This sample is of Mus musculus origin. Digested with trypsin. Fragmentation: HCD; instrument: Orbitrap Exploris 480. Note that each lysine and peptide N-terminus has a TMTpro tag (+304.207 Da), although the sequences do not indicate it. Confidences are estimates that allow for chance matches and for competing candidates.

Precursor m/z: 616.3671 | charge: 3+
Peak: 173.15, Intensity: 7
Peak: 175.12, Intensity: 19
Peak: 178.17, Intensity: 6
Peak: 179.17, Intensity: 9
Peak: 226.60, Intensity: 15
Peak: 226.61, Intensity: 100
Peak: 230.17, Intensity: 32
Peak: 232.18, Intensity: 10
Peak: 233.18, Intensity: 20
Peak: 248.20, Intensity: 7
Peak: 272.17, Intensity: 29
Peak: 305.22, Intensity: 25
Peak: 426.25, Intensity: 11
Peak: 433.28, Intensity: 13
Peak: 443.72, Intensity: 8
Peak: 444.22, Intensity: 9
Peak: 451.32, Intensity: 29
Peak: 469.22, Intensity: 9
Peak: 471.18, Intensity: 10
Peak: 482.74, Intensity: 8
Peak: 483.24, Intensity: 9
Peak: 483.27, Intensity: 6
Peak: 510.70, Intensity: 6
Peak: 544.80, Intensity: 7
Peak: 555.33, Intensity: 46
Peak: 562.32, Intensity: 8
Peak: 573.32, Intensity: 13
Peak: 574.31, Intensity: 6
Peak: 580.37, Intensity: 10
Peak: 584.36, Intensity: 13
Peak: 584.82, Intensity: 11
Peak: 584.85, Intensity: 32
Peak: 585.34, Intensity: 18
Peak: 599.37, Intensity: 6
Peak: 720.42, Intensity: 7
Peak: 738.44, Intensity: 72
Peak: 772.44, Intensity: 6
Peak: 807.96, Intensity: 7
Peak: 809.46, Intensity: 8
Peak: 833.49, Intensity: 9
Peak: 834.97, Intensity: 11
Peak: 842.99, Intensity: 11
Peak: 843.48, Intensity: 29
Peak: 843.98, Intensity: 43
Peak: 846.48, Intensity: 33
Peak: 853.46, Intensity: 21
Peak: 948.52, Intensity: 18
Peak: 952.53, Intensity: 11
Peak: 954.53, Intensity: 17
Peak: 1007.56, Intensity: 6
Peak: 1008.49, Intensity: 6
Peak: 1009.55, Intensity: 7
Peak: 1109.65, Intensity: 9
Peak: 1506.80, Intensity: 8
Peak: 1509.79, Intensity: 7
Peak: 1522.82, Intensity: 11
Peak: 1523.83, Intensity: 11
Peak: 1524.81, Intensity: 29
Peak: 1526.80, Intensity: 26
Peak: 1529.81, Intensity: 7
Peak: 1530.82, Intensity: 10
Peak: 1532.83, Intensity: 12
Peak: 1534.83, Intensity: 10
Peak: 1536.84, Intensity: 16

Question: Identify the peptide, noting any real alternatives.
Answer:
- QEKDGTEK | 0.99

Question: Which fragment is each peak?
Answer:
mz,ion
738.44,y4
555.33,b4++
451.32,y1
305.22,intact tag
853.46,y5
433.28,b1
580.37,y2
1109.65,b4
562.32,b2
720.42,y4-H2O

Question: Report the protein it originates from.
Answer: High mobility group protein HMG-I/HMG-Y (Hmga1, P17095), residues 16 to 23; the same sequence is also encoded elsewhere (other genes: 1).